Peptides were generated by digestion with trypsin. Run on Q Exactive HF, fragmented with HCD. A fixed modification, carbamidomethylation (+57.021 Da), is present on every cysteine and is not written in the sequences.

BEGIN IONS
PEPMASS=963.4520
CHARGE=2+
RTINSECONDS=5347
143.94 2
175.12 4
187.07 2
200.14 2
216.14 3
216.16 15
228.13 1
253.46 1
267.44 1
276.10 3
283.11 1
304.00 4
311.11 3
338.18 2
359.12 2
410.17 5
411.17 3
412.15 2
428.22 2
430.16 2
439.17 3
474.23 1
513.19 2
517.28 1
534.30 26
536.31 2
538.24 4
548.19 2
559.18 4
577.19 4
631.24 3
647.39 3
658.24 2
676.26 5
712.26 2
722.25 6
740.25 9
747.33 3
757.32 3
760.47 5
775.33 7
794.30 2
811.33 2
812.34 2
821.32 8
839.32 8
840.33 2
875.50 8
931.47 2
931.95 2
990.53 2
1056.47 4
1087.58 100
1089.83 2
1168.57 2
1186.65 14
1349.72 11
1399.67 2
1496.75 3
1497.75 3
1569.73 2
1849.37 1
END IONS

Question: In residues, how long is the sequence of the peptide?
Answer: A total of 17 residues.

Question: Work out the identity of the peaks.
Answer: 175.12 is y1 | 187.07 is int(GE) | 276.10 is int(GAM[Oxidation]) | 283.11 is int(M[Oxidation]Y-CO) | 311.11 is int(M[Oxidation]Y) | 338.18 is y2 | 359.12 is b4 | 410.17 is int(M[Oxidation]YV) | 412.15 is b5-H2O | 430.16 is b5 | 439.17 is int(GAM[Oxidation]Y) | 513.19 is b6-CH4SO | 517.28 is y4-NH3 | 534.30 is y4 | 559.18 is b6-H2O | 577.19 is b6 | 647.39 is y5 | 676.26 is b7-CH4SO | 712.26 is a7 | 722.25 is b7-H2O | 740.25 is b7 | 760.47 is y6 | 775.33 is b8-CH4SO | 811.33 is a8 | 812.34 is a8 iso1 | 821.32 is b8-H2O | 839.32 is b8 | 875.50 is y7 | 990.53 is y8 | 1087.58 is y9 | 1186.65 is y10 | 1349.72 is y11 | 1496.75 is y12 | 1497.75 is y12 iso1

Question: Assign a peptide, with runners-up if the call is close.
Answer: DGEGAM[Oxidation]YVPDDLLPVYR [99%]